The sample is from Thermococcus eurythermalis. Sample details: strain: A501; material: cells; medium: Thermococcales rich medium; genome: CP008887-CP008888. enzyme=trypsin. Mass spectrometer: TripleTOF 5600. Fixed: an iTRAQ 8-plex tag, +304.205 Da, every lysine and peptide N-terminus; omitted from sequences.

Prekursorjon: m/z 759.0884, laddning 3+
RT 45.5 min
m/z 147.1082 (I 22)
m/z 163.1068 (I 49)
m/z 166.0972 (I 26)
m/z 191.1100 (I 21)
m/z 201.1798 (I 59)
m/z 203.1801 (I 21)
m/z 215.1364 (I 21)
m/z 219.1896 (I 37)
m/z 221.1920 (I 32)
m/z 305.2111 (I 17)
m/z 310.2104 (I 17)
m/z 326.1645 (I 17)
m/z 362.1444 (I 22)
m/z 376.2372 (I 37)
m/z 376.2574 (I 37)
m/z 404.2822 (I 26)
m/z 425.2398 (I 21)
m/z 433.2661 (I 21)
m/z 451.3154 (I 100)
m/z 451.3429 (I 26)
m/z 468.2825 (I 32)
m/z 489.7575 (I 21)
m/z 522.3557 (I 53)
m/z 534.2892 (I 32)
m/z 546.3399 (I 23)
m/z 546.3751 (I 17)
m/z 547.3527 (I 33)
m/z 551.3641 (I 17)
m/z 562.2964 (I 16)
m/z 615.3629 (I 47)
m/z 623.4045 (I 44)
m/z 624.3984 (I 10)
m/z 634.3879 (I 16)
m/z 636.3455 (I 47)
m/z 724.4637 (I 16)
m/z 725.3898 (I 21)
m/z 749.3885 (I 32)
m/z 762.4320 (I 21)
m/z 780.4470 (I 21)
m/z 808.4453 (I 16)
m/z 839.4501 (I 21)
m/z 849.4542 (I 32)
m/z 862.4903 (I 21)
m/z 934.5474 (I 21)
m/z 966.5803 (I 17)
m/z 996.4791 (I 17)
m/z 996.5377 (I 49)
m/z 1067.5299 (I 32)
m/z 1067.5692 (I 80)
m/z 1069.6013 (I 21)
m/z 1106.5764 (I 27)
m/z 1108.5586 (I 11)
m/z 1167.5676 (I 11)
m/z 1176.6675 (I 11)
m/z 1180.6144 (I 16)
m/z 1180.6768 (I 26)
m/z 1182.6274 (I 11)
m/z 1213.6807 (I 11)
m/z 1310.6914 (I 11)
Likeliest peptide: AGISFSEALEELTTAK
Est. probability: 0.99
Precursor error: -5.9 ppm
Matched intensity: 27%
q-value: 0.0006
Source protein: Type II secretion protein F (TEU_02615, A0A097QS72)
Location: 113-128
Species: Thermococcus eurythermalis
Fragment assignments: 305.2111 is whole tag, 433.2661 is b2, 451.3154 is y1, 522.3557 is y2, 623.4045 is y3, 724.4637 is y4, 762.4320 is b5-18, 780.4470 is b5, 966.5803 is y6, 996.5377 is b7, 1067.5692 is b8